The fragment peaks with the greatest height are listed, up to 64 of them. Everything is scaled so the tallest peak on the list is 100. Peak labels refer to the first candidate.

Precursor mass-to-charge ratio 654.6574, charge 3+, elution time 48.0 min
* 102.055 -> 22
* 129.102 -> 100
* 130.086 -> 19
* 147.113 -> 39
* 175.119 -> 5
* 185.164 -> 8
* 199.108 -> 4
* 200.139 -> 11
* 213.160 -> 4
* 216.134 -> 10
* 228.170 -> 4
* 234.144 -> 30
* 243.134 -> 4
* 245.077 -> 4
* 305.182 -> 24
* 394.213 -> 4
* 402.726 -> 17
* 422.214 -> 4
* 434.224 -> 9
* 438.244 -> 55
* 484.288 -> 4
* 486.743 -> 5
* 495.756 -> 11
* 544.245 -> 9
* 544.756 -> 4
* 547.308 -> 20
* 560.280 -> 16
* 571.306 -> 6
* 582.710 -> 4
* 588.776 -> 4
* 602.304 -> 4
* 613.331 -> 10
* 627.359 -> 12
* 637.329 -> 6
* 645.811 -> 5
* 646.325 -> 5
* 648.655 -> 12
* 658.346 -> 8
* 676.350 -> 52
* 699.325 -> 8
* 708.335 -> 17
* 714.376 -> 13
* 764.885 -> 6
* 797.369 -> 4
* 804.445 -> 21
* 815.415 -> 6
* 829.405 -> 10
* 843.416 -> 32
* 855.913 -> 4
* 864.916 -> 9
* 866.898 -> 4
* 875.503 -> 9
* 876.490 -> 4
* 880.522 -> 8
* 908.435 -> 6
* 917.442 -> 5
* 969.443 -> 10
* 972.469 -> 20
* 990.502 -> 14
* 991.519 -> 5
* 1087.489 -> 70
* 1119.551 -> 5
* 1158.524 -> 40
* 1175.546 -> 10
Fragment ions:
147.11,y1
234.14,y2
305.18,y3
434.22,y4
547.31,y5
676.35,y6
804.45,y7
402.73,y7^2
438.24,y8^2
990.50,y9
495.76,y9^2
1119.55,y10
560.28,y10^2
213.16,b2
484.29,b4
613.33,b5
714.38,b6
843.42,b7
422.21,b7^2
972.47,b8
1087.49,b9
544.25,b9^2
1158.52,b10
708.34,b12^2
829.41,b14^2
864.92,b15^2
908.44,b16^2
129.10,y1-18
130.09,y1-17
216.13,y2-18
658.35,y6-18
394.21,y7-17^2
866.90,y15-17^2
699.33,b12-18^2
855.91,b15-18^2
185.16,a2
648.66,prec-18^3
200.14,internal AK
243.13,internal EI
245.08,internal DE
102.06,Imm-E
Best candidate: VLRDETEEDAKEIEASK (99%)
Formula: C81H136N22O34
Cleavages seen: 14 of 16
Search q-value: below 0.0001
Precursor neutral mass: 1960.950 Da

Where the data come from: For digestion, trypsin was used. Measured on Orbitrap Exploris 480 (HCD).